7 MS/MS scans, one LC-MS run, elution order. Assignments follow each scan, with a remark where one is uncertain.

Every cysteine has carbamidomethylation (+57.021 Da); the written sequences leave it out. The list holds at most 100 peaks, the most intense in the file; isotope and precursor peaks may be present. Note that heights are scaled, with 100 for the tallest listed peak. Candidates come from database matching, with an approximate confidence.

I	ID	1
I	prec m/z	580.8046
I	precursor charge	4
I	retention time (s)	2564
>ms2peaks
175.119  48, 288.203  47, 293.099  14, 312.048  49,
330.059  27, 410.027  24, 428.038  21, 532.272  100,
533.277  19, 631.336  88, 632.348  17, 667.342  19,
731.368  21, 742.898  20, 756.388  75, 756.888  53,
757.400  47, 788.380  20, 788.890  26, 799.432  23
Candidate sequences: {"RFHHQRPM[Oxidation]LNAGNIVDELR as its M+1 isotope": "highly likely"}
Modifications: oxidation on M8 | Observed mass: 2319.189 Da (M+1 peak)
Fragment ions:
y1	175.119
y2	288.203
y4	532.272
y4 isotope	533.277
y5	631.336
b10++	667.342
b12++	731.368

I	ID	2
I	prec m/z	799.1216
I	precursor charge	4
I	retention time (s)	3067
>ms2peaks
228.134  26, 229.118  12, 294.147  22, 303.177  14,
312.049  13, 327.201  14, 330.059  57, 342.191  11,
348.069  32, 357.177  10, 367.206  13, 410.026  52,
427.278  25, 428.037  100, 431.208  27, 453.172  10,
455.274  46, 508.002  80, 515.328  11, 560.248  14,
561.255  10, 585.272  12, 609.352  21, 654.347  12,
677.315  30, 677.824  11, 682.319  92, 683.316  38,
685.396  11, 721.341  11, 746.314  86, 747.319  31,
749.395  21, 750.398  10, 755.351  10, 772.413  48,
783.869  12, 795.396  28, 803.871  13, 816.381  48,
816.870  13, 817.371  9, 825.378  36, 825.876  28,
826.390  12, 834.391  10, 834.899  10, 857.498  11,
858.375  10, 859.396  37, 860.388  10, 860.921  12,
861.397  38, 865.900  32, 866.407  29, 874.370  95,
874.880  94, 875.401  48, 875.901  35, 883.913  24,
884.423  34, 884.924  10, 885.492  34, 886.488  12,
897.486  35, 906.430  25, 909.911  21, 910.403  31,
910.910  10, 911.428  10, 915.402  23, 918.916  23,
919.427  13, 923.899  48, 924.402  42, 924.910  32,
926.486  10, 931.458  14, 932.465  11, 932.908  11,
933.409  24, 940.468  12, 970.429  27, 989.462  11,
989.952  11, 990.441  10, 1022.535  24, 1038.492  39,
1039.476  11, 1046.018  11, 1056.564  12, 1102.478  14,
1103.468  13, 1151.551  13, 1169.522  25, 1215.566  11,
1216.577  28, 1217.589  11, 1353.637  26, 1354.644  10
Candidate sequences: {"RANLPGYLGNCHSS[Phospho]GTVILDQLGEEHM[Oxidation]K as its M+1 isotope": "about even", "RANLPGYLGNCHS[Phospho]SGTVILDQLGEEHM[Oxidation]K as its M+1 isotope": "about even"}
These differ only in where the modification sits.
Observed mass: 3192.457 Da (M+1 peak)
Fragment ions, assuming the first:
y2	294.147
b3	342.191
int LDQ	357.177
y3-CH4SO	367.206
a4	427.278
y3	431.208
int GEEH	453.172
b4	455.274
y4	560.248
y4 isotope	561.255
b6	609.352
b12++	677.315
y6-CH4SO	682.319
y6-CH4SO isotope	683.316
y6	746.314
y6 isotope	747.319
b14-H3PO4++	755.351
b7	772.413
b15-H3PO4++	783.869
y7-CH4SO	795.396
b22+++	816.381
b16-H3PO4++	834.391
b16-H3PO4++ isotope	834.899
a8	857.498
y7	859.396
b16-H2O++	874.370
b16-H2O++ isotope	874.880
b17-H3PO4++	883.913
b8	885.492
b8 isotope	886.488
b17-H2O++	923.899
b17-H2O++ isotope	924.402
b17-H2O++ 2nd isotope	924.910
b17++	932.908
b17++ isotope	933.409
b18-H3PO4++	940.468
y8-NH3	970.429
b18++	989.462
b10	1056.564
y9	1102.478
y10	1215.566
b11	1216.577
b11 isotope	1217.589
b12	1353.637
b12 isotope	1354.644

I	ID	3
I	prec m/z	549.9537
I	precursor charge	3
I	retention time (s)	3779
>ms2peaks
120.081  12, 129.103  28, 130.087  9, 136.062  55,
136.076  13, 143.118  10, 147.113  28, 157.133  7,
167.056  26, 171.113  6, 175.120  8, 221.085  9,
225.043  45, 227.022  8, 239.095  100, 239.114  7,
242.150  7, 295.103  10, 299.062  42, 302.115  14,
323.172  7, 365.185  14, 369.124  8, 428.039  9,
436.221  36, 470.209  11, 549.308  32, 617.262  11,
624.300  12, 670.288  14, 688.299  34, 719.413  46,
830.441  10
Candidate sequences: {"PGM[Oxidation]SVEAIQGIIASMK": "highly likely"}
Modifications: oxidation on M3 | Source protein: Pole-localizer protein TmaR (tmaR, A6TBB2) | Position in protein: 54-69 | Observed mass: 1646.839 Da
Fragment ions:
y1-H2O	129.103
y1-NH3	130.087
y1	147.113
b3	302.115
y3	365.185
y4	436.221
b5-H2O	470.209
b6	617.262
b7-CH4SO	624.300
b7-H2O	670.288
b7	688.299
y7	719.413
y8-NH3	830.441

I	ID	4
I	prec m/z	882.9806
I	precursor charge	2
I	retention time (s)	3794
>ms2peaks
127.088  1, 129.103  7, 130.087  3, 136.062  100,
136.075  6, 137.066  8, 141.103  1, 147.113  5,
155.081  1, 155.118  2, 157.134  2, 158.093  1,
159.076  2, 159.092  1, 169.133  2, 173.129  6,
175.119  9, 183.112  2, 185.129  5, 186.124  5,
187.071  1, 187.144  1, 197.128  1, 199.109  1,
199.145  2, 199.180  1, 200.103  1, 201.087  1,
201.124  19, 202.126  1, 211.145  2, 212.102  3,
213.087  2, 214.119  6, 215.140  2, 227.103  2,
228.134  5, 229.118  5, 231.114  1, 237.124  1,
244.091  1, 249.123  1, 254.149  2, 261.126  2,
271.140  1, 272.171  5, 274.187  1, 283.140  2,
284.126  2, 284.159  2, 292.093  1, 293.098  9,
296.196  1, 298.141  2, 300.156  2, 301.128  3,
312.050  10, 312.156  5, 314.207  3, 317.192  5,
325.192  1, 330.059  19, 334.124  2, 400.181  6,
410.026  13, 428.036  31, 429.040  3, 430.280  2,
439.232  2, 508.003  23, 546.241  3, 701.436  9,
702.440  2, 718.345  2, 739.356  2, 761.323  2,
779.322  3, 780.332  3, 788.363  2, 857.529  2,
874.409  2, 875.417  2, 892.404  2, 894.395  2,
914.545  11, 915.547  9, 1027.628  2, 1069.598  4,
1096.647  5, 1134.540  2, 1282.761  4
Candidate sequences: {"TVLAGQS[Phospho]LGGVSALIAAR as its M+1 isotope": "almost certain"}
Modifications: phosphorylation on S7 | Observed mass: 1763.947 Da (M+1 peak)
Fragment ions:
y1-NH3	158.093
a2	173.129
y1	175.119
b2-H2O	183.112
b2	201.124
b2 isotope	202.126
b3-H2O	296.196
b3	314.207
y3	317.192
y4	430.280
y7	701.436
y7 isotope	702.440
y9	857.529
y10	914.545
y10 isotope	915.547
y11	1027.628
y12-H3PO4	1096.647

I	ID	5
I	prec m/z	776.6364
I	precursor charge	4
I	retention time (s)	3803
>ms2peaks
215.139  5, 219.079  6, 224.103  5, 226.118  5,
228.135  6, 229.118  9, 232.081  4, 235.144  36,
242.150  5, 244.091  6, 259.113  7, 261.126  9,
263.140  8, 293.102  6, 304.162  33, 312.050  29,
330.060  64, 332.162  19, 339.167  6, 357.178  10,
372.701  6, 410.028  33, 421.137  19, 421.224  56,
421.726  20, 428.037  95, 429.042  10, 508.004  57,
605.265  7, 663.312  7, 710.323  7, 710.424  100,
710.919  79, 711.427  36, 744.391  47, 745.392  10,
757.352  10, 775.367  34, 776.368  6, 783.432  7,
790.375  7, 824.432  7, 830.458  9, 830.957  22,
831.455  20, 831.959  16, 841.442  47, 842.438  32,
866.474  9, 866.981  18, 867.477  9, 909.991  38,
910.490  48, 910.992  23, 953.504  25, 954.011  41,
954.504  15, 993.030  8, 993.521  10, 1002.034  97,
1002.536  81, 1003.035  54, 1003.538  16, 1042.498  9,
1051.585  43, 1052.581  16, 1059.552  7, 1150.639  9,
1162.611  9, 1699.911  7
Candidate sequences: {"AIM[Oxidation]ASDLGLNPSSAGS[Phospho]DIRVPLPPLTEER as its M+1 isotope": "highly likely"}
Modifications: oxidation on M3 and phosphorylation on S16 | Source protein: Ribosome-recycling factor (frr, A0A0J4R4C3) | Position in protein: 81-109 | Observed mass: 3102.516 Da (M+1 peak)
Fragment ions:
int LT	215.139
int M[Oxidation]A	219.079
int LN	228.135
int DL	229.118
y4-NH3++	259.113
int IM[Oxidation]	261.126
y2	304.162
b3	332.162
y6++	372.701
int M[Oxidation]ASD	421.137
y7++	421.224
y7++ isotope	421.726
b6	605.265
y12++	710.424
y6	744.391
y6 isotope	745.392
b8-H2O	757.352
y7-NH3	824.432
y15-H3PO4++	830.957
y15-H3PO4++ isotope	831.455
y15-H3PO4++ 2nd isotope	831.959
y7	841.442
y7 isotope	842.438
y16-H3PO4++	866.474
y16-H3PO4++ isotope	866.981
y16-H3PO4++ 2nd isotope	867.477
y17-H3PO4++	909.991
y17-H3PO4++ isotope	910.490
y17-H3PO4++ 2nd isotope	910.992
y18-H3PO4++	953.504
y18-H3PO4++ isotope	954.011
y18-H3PO4++ 2nd isotope	954.504
y19-H3PO4++	1002.034
y19-H3PO4++ isotope	1002.536
y19-H3PO4++ 2nd isotope	1003.035
y19-H3PO4++ 3rd isotope	1003.538
y19-NH3++	1042.498
y9	1051.585
y9 isotope	1052.581
y10	1150.639

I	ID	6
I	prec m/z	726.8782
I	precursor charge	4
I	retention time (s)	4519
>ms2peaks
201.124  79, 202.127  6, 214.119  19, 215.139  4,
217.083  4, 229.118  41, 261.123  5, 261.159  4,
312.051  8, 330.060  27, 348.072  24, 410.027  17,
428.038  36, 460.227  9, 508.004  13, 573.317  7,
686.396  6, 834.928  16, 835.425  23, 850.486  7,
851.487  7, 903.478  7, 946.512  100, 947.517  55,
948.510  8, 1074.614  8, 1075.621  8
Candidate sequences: {"DLVVDM[Oxidation]THFIESLEAIKPYIIGNNR as its M+1 isotope": "highly likely"}
Modifications: oxidation on M6 | Observed mass: 2903.484 Da (M+1 peak)
Fragment ions:
a2	201.124
a2 isotope	202.127
int ES	217.083
b2	229.118
int PY	261.123
int FI	261.159
y4	460.227
y5	573.317
y6	686.396
y8	946.512
y8 isotope	947.517
y9	1074.614
y9 isotope	1075.621

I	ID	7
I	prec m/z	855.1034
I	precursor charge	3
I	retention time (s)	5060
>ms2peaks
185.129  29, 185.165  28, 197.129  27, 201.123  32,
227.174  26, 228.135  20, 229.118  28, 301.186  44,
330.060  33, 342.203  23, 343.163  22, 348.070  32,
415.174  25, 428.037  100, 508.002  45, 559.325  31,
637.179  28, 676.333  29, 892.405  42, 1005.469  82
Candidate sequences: no peptide assigned
Observed mass: 2562.288 Da

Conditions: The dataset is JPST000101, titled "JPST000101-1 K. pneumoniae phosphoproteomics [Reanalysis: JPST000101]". The sample was sourced from Klebsiella pneumoniae. Phosphoproteomics of bacteria using a phosphopeptide enrichment protocol designed to identify over 1000 phosphopeptides from a single bacterial sample, used to define serine/threonine phosphorylation motifs. Sample details: extract: phosphopeptide enrichment. The protease used was trypsin. The instrument was TripleTOF 5600.